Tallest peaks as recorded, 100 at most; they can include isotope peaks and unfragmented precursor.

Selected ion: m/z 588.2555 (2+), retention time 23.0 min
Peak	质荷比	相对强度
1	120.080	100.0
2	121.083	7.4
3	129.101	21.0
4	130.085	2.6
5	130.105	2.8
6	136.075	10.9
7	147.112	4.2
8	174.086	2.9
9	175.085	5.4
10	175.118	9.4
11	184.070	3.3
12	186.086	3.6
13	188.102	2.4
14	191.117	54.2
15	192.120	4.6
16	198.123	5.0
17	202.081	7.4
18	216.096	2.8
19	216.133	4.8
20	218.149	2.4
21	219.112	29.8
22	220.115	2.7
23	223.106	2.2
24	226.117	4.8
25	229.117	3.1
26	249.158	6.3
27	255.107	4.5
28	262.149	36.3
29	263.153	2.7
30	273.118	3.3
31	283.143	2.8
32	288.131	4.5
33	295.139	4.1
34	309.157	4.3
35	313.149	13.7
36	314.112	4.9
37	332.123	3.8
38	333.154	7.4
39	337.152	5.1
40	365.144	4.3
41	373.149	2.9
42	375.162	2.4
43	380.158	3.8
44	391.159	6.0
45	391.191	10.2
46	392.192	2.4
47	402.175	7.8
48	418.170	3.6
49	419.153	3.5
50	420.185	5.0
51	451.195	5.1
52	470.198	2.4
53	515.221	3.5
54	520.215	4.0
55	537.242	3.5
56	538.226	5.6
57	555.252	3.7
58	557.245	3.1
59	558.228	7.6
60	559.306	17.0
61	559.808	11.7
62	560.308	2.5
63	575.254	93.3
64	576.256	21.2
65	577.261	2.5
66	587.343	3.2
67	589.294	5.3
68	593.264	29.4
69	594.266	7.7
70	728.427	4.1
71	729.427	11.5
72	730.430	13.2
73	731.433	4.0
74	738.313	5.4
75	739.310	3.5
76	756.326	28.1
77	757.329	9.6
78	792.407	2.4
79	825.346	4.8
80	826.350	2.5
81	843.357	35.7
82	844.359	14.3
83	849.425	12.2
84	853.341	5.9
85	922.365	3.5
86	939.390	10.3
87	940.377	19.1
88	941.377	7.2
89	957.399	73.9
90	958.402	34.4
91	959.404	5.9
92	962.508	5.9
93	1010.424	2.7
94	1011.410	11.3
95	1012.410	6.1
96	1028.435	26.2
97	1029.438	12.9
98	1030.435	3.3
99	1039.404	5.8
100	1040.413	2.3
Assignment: FANSYW(+15.99)ESR
Assignment confidence: very likely
PTMs: oxidation on W6 | Chemical formula: C53H70N14O17 | Calculated mass: 1174.5043 Da | Mass error: -6.7 ppm | Matched intensity: 75% | Bond coverage: 8 of 8 | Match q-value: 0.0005
Labelled peaks: F immonium at 120.080, F immonium M+1 at 121.083, Y immonium at 136.075, internal NS-CO at 174.086, y1 at 175.118, internal NS-H2O at 184.070, internal AN at 186.086, a2 at 191.117, a2 M+1 at 192.120, internal NS at 202.081, b2 at 219.112, b2 M+1 at 220.115, internal ANS-H2O at 255.107, y2 at 262.149, y2 M+1 at 263.153, internal ANS at 273.118, y4-H2O++ at 288.131, internal W(+15.99)E-H2O at 314.112, internal W(+15.99)E at 332.123, b3 at 333.154, internal NSY at 365.144, y3 at 391.191, a4 at 392.192, b4-H2O at 402.175, internal W(+15.99)ES at 419.153, b4 at 420.185, y7-H2O++ at 470.198, y4-H2O at 575.254, y4-H2O M+1 at 576.256, y4-H2O M+2 at 577.261, y4 at 593.264, y4 M+1 at 594.266, y5-H2O at 738.313, y5 at 756.326, y5 M+1 at 757.329, y6-H2O at 825.346, y6-H2O M+1 at 826.350, y6 at 843.357, y6 M+1 at 844.359, y7-H2O at 939.390, y7-NH3 at 940.377, y7-NH3 M+1 at 941.377, y7 at 957.399, y7 M+1 at 958.402, y7 M+2 at 959.404, y8-H2O at 1010.424, y8-NH3 at 1011.410, y8-NH3 M+1 at 1012.410, y8 at 1028.435, y8 M+1 at 1029.438, y8 M+2 at 1030.435

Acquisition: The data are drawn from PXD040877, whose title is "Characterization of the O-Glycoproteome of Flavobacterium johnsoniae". The sample was obtained from Flavobacterium johnsoniae UW101. Sample details: strain: UW101; material: soluble fraction; extract: SDS-PAGE gel bands, trypsin digest. The digesting enzyme was trypsin. Source instrument: Orbitrap Fusion Lumos.